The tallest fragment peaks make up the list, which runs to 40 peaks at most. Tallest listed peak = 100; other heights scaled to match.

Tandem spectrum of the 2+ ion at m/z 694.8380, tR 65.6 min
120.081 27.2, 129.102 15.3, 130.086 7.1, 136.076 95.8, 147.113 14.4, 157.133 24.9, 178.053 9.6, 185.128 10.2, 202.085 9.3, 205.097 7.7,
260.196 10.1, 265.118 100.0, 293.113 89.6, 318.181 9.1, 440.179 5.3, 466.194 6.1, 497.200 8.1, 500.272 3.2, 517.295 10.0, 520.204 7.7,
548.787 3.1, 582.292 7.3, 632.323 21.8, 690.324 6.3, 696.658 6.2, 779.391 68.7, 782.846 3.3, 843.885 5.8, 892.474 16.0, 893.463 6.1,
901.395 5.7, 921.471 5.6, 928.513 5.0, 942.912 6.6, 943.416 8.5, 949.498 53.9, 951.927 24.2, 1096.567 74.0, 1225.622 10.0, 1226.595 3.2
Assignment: YEFGIFDQEIK
Confidence: confident, 99%
Modified residues: none; Molecular formula: C66H93N13O20; Calculated mass: 1387.6660 Da; Intensity explained: 80%; Precursor neutral mass: 1387.661 Da; Residues whose order the peaks leave open: Y1-E2, Q8-E9
Peak assignments:
120.081 27.2 <imm(F)>, 129.102 15.3 <y1-18>, 130.086 7.1 <y1-17>, 136.076 95.8 <imm(Y)>, 147.113 14.4 <y1>, 157.133 24.9 <?>, 178.053 9.6 <?>, 185.128 10.2 <?>, 202.085 9.3 <?>, 205.097 7.7 <internal-FG>,
260.196 10.1 <y2>, 265.118 100.0 <a2>, 293.113 89.6 <b2>, 318.181 9.1 <internal-FGI>, 440.179 5.3 <b3>, 466.194 6.1 <?>, 497.200 8.1 <b4>, 500.272 3.2 <y4-17>, 517.295 10.0 <y4>, 520.204 7.7 <internal-FDQE>,
548.787 3.1 <y9(2+)>, 582.292 7.3 <?>, 632.323 21.8 <y5>, 690.324 6.3 <?>, 696.658 6.2 <?>, 779.391 68.7 <y6>, 782.846 3.3 <?>, 843.885 5.8 <?>, 892.474 16.0 <y7>, 893.463 6.1 <?>,
901.395 5.7 <?>, 921.471 5.6 <?>, 928.513 5.0 <?>, 942.912 6.6 <?>, 943.416 8.5 <?>, 949.498 53.9 <y8>, 951.927 24.2 <?>, 1096.567 74.0 <y9>, 1225.622 10.0 <?>, 1226.595 3.2 <?>

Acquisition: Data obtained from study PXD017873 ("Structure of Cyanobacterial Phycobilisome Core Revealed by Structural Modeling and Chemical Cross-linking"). Derived from Synechocystis sp. PCC 6803 substr. GT-S. Proteins were digested with trypsin. Which instrument? Q Exactive HF.